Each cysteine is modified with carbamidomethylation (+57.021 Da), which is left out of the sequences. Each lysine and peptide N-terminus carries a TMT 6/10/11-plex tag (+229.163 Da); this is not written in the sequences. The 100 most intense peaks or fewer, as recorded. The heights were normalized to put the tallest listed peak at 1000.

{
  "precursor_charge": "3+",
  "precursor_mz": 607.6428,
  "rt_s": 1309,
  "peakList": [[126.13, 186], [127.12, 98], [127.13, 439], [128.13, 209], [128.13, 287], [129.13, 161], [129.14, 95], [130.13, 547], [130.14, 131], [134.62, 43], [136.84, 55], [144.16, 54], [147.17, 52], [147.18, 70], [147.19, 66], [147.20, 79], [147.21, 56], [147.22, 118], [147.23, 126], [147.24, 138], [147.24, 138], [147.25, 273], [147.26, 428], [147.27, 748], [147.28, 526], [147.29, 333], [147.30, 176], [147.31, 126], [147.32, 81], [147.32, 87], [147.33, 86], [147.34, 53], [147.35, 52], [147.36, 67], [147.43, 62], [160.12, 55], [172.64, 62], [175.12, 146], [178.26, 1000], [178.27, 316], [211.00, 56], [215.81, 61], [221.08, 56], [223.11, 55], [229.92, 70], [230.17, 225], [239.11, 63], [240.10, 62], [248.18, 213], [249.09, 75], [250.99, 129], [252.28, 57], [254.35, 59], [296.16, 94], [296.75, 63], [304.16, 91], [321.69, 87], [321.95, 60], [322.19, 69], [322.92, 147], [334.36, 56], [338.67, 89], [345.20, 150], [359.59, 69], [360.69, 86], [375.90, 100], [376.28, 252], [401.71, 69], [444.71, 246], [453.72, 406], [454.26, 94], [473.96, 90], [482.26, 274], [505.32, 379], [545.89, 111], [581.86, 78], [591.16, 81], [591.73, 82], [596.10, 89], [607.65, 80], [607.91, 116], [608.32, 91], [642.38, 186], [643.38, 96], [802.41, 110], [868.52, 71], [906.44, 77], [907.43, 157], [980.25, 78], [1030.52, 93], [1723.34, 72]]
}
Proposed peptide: DHHTADLCHEK
ID confidence: 0.99
Could also be: n/a
Error: +1.3 ppm | Bond coverage: 9 of 10 | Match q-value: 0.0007 | From protein: Protein-glutamine gamma-glutamyltransferase 2 (Tgm2, G3GXZ0) | Location: 20-30 | Species: Cricetulus griseus | Measured neutral mass: 1819.907 Da
Labelled peaks:
126.13 → tag reporter
127.12 → tag reporter
127.13 → tag reporter
128.13 → tag reporter
128.13 → tag reporter
129.13 → tag reporter
129.14 → tag reporter
130.13 → tag reporter
130.14 → tag reporter
230.17 → intact tag
321.69 → y3^2+
322.19 → y3^2+ 13C
345.20 → b1
360.69 → b4^2+
376.28 → y1
401.71 → y4^2+
444.71 → b6-H2O^2+
453.72 → b6^2+
454.26 → a2
482.26 → b2
505.32 → y2
607.65 → p^3+
642.38 → y3
643.38 → y3 13C
802.41 → y4
906.44 → b6
1030.52 → y6

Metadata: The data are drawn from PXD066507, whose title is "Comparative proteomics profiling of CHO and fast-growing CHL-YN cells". The sample analysed here came from Cricetulus griseus. Sample details: tmt channels: CHO-K1-IgG cells, CHL-YN-IgG cells, lung tissue (triplicates); fraction: 23. The digest was prepared with trypsin. Instrument and fragmentation method: Orbitrap Fusion Lumos, HCD.